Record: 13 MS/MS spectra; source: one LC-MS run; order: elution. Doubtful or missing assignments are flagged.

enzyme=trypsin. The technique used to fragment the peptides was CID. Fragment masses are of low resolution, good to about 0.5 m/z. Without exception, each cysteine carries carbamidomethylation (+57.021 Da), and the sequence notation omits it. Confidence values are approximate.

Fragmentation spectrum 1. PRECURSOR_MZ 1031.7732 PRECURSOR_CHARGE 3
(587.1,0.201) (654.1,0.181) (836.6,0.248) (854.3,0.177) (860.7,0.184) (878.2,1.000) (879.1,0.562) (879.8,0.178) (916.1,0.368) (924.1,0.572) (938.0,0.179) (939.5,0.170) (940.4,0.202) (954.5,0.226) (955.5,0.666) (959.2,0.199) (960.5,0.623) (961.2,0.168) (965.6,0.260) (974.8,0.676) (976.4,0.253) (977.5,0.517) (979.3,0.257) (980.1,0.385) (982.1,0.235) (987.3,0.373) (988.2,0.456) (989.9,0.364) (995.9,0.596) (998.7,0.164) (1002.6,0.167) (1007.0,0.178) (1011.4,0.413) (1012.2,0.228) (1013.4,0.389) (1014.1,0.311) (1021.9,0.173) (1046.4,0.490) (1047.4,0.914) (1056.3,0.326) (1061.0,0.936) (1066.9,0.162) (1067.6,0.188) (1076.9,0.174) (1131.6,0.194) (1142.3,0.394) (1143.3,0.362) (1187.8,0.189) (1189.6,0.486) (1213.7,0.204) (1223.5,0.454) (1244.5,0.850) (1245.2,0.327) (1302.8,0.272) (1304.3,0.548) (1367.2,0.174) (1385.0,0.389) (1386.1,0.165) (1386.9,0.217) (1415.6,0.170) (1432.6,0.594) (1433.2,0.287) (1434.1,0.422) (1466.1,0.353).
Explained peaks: -
Possible identities: none found

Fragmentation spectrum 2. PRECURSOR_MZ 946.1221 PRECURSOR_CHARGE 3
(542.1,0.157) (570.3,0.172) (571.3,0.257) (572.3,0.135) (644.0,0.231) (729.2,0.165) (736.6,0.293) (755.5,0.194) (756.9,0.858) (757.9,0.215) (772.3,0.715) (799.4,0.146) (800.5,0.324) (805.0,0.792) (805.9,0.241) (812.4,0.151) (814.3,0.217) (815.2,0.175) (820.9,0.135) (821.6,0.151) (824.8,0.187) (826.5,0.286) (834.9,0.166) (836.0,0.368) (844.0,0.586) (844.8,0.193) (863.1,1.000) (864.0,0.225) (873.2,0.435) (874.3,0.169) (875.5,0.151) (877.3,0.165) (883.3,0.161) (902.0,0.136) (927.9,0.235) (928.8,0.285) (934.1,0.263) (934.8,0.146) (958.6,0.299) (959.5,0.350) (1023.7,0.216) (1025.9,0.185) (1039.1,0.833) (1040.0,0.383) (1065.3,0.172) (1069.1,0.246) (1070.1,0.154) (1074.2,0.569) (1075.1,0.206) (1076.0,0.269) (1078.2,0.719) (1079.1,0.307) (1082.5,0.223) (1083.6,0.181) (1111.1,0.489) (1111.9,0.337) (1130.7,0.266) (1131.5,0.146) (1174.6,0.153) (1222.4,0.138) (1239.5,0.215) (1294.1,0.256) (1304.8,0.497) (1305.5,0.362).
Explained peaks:
756.9  y14^2+
820.9  y15^2+ +Q
877.3  y16^2+ +I
1023.7  y18^2+ +EY
1074.2  y19^2+ +T
1130.7  y20^2+ +L
1304.8  y23^2+ +FNS
1082.5  b9
Possible identities:
#1 QVFNSLTEYIQGPCTGNQQSLAHSR with an M+1 precursor | strong, 90%

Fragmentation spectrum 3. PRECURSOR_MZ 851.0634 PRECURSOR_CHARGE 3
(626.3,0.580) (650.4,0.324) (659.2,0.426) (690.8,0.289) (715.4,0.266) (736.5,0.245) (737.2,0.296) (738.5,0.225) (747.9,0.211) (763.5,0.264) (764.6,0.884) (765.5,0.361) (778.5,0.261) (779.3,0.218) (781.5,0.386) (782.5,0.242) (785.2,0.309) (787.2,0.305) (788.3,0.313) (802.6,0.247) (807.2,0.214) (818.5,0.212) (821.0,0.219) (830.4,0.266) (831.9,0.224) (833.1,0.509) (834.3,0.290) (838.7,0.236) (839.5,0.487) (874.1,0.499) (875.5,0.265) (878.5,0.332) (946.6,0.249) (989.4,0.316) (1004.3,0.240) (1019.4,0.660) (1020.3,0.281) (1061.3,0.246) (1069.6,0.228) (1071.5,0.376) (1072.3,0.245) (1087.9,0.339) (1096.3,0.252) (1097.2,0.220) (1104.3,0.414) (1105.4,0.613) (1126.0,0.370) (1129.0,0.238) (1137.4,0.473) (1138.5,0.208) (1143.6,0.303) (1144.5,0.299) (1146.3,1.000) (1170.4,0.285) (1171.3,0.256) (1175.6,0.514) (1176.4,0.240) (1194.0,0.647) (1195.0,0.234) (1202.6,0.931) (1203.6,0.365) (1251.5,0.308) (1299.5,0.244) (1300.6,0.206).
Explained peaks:
659.2  y6
787.2  y7 +Q
874.1  y8 +S
989.4  y9 +D
1104.3  y10 +D
1251.5  y11 +F
626.3  y11^2+
690.8  y12^2+ +E
1126.0  y20^2+
1175.6  y21^2+ +V
1071.5  b10
1170.4  b11 +V
1299.5  b12 +E
650.4  b12^2+
781.5  b14^2+ +FD
838.7  b15^2+ +D
946.6  b17^2+ +SQ
1004.3  b18^2+ +D
1061.3  b19^2+ +N
1096.3  b20^2+ +A
1146.3  b21^2+ +V
1202.6  b22^2+ +L
1072.3  b10 iso1
1171.3  b11 iso1
1300.6  b12 iso1
Possible identities:
#1 SIVNNGHSFN[Deamidated]VEFDDSQDNAVLK with an M+1 precursor | strong, 90%

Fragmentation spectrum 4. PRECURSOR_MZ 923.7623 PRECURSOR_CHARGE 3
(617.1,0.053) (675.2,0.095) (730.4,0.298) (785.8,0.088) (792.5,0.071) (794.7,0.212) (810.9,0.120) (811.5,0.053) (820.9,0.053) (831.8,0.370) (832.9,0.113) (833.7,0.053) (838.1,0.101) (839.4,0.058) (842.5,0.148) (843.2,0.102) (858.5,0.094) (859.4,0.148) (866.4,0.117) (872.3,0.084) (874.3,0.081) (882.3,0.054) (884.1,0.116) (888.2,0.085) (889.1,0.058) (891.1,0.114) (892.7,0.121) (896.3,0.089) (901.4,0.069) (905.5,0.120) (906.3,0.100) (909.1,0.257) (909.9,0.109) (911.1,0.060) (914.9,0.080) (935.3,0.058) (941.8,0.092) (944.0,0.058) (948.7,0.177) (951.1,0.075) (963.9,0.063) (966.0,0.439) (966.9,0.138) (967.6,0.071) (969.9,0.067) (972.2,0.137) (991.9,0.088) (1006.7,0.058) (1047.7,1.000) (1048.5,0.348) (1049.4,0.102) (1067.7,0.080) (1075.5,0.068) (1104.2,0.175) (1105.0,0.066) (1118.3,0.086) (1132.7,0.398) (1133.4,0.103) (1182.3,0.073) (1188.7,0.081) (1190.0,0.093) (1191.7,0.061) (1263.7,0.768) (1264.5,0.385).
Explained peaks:
1118.3  y9
730.4  y12^2+ +PED
794.7  y13^2+ +Q
966.0  y16^2+ +ITE
1047.7  y17^2+ +Y
1104.2  y18^2+ +L
1132.7  y19^2+ +G
1190.0  y20^2+ +D
1263.7  y21^2+ +F
675.2  b6
Possible identities:
#1 LEFDGLYITEQPEDDDVKGQWDR with an M+1 precursor | strong, 90%

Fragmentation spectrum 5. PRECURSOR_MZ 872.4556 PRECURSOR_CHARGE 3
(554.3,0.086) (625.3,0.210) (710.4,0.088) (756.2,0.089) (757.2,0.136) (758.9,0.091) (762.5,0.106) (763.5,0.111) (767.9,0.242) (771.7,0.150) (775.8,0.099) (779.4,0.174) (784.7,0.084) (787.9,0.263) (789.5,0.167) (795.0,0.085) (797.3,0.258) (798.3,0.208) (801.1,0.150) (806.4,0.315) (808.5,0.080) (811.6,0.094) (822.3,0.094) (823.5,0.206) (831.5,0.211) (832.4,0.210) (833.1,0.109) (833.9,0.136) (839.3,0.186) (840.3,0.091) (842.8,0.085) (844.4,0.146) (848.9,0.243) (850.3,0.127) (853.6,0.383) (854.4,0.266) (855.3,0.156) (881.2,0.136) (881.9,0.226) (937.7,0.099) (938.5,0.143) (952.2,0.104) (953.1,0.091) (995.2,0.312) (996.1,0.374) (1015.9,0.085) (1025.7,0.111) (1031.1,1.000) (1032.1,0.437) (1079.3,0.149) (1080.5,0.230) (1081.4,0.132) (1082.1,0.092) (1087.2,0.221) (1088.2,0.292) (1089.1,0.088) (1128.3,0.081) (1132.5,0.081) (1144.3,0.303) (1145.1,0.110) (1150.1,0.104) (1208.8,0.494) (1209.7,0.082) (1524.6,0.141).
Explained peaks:
767.9  y13^2+
995.2  y17^2+
1031.1  y18^2+ +A
1144.3  y20^2+ +LL
1208.8  y21^2+ +E
839.3  y22^3+ +V
554.3  b5
625.3  b6 +A
853.6  b8 +DI
1080.5  b10 +VQ
806.4  b15^2+ or y21^3+
1081.4  b10 iso1
Possible identities:
#1 VVELLADIVQNSSLEDSQIEKER with an M+1 precursor | weak, 40%
#2 VVELLADIVQ[Deamidated]NSSLEDSQIEKER | very weak, 25%
#3 VVELLADIVQN[Deamidated]SSLEDSQIEKER | very weak, 15%

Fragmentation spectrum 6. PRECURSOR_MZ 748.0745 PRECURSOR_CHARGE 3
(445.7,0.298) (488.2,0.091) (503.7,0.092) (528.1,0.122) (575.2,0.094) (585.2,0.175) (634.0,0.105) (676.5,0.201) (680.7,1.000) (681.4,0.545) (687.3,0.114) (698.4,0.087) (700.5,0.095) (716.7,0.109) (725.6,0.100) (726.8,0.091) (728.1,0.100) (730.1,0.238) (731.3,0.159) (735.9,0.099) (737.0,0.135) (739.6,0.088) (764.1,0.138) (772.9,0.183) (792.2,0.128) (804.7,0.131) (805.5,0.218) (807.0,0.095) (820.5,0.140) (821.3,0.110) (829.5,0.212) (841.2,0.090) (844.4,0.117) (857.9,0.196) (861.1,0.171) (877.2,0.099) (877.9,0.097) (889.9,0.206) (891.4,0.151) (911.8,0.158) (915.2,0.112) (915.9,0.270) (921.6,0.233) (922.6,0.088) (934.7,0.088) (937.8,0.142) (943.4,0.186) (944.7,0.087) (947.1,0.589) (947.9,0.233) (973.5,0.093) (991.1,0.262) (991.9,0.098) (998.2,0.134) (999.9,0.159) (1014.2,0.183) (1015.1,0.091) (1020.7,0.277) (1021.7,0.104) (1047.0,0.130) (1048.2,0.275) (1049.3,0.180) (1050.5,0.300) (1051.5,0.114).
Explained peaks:
528.1  y5
585.2  y6 +G
698.4  y7 +L
1014.2  y19^2+
772.9  b14^2+
829.5  b15^2+ +L
857.9  b16^2+ +G
681.4  y7-NH3
575.2  b5-H2O
973.5  b9-H2O
Possible identities:
#1 KSDFN[Deamidated]GLNNVLVIELGGNPLK | very weak, 35%
#2 KSDFNGLN[Deamidated]NVLVIELGGNPLK | very weak, 15%
#3 KSDFNGLNN[Deamidated]VLVIELGGNPLK | very weak, 5%

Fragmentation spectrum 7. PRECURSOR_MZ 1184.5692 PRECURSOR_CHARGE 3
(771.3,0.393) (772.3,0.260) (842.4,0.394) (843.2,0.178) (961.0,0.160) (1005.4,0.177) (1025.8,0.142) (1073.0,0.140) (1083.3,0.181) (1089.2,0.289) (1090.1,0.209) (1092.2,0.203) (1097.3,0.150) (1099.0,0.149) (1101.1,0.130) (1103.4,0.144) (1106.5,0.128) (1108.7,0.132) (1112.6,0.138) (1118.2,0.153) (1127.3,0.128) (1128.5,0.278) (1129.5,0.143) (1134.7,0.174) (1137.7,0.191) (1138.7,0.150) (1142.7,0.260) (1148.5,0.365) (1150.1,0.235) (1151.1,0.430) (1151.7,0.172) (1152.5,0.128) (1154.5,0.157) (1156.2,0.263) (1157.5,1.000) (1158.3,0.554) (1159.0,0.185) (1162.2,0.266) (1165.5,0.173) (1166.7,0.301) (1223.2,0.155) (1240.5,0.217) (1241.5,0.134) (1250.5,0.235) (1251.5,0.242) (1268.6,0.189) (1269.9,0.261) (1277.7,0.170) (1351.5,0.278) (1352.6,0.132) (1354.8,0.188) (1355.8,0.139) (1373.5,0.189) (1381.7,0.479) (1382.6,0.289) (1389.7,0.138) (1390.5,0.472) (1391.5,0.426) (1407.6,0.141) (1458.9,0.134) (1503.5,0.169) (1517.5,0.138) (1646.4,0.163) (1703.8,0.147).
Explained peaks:
771.3  y7
842.4  y8 +A
1005.4  y9 +Y
1106.5  y10 +T
1250.5  y12 +GS
1351.5  y13 +T
1151.7  y21^2+
1151.1  b20^2+
1223.2  b22^2+ +GS
1390.5  b25^2+ +TYA
1646.4  b30^2+
1381.7  b25-H2O^2+
843.2  y8 iso1
1352.6  y13 iso1
Possible identities:
#1 M[Oxidation]FIIDKVDGDVCSLNEFSITGSTYAPEGEVLK with an M+1 precursor | strong, 85%

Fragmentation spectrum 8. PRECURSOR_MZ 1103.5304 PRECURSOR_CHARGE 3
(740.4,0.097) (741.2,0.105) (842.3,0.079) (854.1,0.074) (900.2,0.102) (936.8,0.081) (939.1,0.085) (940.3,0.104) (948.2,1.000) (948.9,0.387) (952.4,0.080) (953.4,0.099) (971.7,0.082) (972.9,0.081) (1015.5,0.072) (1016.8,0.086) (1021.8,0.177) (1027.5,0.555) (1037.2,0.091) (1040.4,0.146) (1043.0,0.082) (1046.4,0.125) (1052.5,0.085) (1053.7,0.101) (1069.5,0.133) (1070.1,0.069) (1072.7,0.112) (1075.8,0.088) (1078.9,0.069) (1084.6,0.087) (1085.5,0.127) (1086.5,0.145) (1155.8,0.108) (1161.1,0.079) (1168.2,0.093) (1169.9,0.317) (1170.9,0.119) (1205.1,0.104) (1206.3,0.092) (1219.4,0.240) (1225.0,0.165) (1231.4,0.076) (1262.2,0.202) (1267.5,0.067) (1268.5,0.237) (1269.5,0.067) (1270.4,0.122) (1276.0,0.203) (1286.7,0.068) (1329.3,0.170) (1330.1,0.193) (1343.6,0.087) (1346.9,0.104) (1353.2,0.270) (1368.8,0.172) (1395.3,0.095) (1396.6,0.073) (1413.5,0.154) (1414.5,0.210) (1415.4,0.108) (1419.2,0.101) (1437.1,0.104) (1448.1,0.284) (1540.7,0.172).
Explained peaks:
1084.6  y9
1286.7  y11 +N[Deamidated]S
1343.6  y12 +G
900.2  y16^2+
948.2  y17^2+ +P
1169.9  y20^2+ +EWQ
1368.8  y24^2+
1419.2  y25^2+ +T
1448.1  y26^2+ +G
1540.7  y27^2+ +W
1027.5  y27^3+
1069.5  b19^2+
1161.1  y20-H2O^2+
740.4  b7-H2O
953.4  b9-NH3
1396.6  b12-NH3
741.2  y6 or b7-NH3
1268.5  b11-NH3 or y11-H2O
Possible identities:
#1 EVWGTNALVEWQPPKDDGN[Deamidated]SEITGYFVQK | strong, 90%

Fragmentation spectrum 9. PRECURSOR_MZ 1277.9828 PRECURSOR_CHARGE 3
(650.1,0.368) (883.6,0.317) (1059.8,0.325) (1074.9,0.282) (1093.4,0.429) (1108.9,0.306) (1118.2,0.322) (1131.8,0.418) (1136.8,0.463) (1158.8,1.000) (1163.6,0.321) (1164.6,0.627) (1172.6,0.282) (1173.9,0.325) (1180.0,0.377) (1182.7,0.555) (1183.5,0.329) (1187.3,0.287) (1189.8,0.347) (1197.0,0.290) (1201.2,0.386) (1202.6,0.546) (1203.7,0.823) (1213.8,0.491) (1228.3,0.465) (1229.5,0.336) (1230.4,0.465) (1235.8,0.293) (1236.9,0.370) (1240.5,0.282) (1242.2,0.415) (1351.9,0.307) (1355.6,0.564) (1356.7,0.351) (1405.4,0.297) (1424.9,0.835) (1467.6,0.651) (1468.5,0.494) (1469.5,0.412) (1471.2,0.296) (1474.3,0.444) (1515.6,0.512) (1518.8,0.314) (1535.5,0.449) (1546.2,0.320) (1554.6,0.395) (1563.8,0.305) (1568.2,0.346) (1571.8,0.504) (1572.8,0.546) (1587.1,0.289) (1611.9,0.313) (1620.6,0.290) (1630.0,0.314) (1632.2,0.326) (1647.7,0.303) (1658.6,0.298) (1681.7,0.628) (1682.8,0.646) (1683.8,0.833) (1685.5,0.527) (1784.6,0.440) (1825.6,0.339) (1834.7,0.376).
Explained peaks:
1163.6  y10
1518.8  y13 +IQN
1182.7  y21^2+
1568.2  y28^2+
1632.2  y29^2+ +E
1158.8  y31^3+ +PL
1467.6  b13
1681.7  b15 +TI
1093.4  b20^2+
1213.8  b22^2+ +QI
1515.6  b27^2+
1468.5  b13 iso1
1682.8  b15 iso1
Possible identities:
#1 IDEPLEGSEDRIITITGTQ[Deamidated]DQIQNAQYLLQNSVK with an M+1 precursor | very weak, 25%
#2 IDEPLEGSEDRIITITGTQDQIQNAQYLLQ[Deamidated]NSVK with an M+1 precursor | very weak, 20%

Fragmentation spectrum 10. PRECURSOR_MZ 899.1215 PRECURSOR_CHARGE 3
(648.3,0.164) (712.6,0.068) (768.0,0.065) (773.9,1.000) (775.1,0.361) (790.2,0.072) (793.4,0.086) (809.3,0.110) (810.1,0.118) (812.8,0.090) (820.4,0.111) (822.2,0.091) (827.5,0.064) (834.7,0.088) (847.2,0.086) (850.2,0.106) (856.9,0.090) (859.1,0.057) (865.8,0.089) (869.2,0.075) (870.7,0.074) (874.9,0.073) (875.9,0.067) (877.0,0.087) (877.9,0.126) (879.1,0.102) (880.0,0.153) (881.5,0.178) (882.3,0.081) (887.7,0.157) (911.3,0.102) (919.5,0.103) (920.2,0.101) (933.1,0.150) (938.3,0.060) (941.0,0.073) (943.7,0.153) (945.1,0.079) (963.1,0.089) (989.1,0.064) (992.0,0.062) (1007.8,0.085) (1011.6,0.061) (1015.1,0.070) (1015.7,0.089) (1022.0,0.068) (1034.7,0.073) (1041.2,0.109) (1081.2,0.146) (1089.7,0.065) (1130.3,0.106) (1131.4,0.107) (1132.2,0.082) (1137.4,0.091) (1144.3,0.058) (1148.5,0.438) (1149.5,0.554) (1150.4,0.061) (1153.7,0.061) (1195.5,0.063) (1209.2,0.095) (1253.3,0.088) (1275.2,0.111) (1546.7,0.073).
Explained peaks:
648.3  y5
820.4  y7 +TA
919.5  y8 +V
1546.7  y13
773.9  y13^2+
943.7  y16^2+ +EPI
1007.8  y17^2+ +Q
809.3  b6
938.3  b7 +E
1148.5  b9 +PI
768.0  b12^2+ +PCE
1131.4  b9-NH3
1015.1  b17-H2O^2+
Possible identities:
#1 YLLQYQEPIPCEQLVTALCDIK with an M+1 precursor | moderate, 65%
#2 YLLQYQ[Deamidated]EPIPCEQLVTALCDIK | very weak, 15%
#3 YLLQ[Deamidated]YQEPIPCEQLVTALCDIK | very weak, 5%

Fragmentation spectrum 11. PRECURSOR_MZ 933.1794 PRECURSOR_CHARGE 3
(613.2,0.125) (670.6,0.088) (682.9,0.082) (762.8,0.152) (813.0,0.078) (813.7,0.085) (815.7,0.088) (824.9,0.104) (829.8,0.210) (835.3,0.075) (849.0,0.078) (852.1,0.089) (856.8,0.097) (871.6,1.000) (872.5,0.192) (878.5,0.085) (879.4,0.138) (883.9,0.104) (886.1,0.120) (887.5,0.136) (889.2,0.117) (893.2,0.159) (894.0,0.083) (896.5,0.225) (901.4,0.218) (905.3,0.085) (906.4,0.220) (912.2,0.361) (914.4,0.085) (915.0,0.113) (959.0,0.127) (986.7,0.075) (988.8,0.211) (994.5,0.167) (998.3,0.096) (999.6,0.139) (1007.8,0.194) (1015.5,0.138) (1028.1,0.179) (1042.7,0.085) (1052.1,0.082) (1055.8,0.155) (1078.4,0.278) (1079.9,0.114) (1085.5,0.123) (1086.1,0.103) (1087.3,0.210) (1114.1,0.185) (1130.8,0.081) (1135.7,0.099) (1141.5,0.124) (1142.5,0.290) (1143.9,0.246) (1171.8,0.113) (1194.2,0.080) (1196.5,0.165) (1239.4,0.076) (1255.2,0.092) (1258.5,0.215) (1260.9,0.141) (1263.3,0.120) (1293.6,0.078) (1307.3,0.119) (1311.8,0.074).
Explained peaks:
762.8  y14^2+
813.0  y15^2+ +T
1028.1  y19^2+
1141.5  y21^2+ +LI
871.6  y24^3+ +PFS
1263.3  b24^2+
1311.8  b25^2+ +P
Possible identities:
#1 ALPFSLISMLVTQGLVHQGYLAANPR with an M+1 precursor | strong, 85%

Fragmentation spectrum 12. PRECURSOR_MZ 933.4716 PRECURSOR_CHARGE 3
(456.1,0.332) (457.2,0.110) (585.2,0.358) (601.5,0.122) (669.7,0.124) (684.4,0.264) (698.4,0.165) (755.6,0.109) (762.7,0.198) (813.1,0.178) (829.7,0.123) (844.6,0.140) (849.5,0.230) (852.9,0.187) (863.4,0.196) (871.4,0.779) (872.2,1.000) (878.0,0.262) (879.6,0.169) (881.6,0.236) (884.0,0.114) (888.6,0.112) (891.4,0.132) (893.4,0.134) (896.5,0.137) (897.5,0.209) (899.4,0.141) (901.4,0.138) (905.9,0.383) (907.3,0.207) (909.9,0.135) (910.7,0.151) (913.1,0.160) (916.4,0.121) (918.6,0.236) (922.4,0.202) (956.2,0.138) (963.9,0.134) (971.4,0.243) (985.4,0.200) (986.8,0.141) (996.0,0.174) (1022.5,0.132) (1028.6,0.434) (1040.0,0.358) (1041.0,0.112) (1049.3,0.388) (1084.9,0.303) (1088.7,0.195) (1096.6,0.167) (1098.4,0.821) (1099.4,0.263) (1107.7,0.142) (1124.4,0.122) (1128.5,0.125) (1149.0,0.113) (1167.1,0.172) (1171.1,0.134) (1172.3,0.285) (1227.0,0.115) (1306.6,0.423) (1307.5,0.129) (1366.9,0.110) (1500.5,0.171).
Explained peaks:
456.1  y4
585.2  y5 +E
684.4  y6 +V
872.2  y8 +ST
971.4  y9 +V
1084.9  y10 +I
1124.4  b10
963.9  b17^2+
1107.7  b20^2+ +STV
1172.3  b21^2+ +E
907.3  b8-NH3
1049.3  b19-H2O^2+
1098.4  b20-H2O^2+
457.2  y4 iso1
Possible identities:
#1 VFQSNANYAENFIQ[Deamidated]SIVSTVEPALR | very weak, 25%
#2 VFQSNANYAEN[Deamidated]FIQSIVSTVEPALR | very weak, 20%
#3 VFQSNAN[Deamidated]YAENFIQSIVSTVEPALR | very weak, 20%
#4 VFQSN[Deamidated]ANYAENFIQSIVSTVEPALR | very weak, 10%

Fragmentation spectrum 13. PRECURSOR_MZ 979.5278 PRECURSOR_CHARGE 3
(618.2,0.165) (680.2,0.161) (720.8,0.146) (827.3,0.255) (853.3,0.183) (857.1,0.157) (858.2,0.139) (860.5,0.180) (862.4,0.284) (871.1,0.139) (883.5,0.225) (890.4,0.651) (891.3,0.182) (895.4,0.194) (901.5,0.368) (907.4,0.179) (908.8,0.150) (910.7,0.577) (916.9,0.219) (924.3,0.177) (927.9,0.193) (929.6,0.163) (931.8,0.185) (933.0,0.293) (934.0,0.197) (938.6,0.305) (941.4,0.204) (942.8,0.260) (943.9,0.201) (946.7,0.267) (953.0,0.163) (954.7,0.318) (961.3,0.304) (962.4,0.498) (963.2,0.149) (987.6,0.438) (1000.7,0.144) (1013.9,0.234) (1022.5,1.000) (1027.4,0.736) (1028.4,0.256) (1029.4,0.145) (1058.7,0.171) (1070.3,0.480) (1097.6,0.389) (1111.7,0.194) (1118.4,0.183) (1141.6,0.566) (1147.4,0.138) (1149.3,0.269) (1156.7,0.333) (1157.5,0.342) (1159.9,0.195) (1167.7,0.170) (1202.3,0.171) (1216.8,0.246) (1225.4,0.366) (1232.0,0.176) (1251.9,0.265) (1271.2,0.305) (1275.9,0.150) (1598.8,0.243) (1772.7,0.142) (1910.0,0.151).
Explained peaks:
860.5  y8
1157.5  y11 +EPA
1910.0  y18
1097.6  y21^2+ +QGV
1147.4  y22^2+ +V
1027.4  b10
1225.4  b12 +VV
720.8  b14^2+ +TL
890.4  b17^2+ +LNL
853.3  b8-H2O
1275.9  y24^2+ or b25^2+
Possible identities:
#1 FAPAEQVQGVVVTLLNLEPAPGFTAN[Deamidated]PR | weak, 45%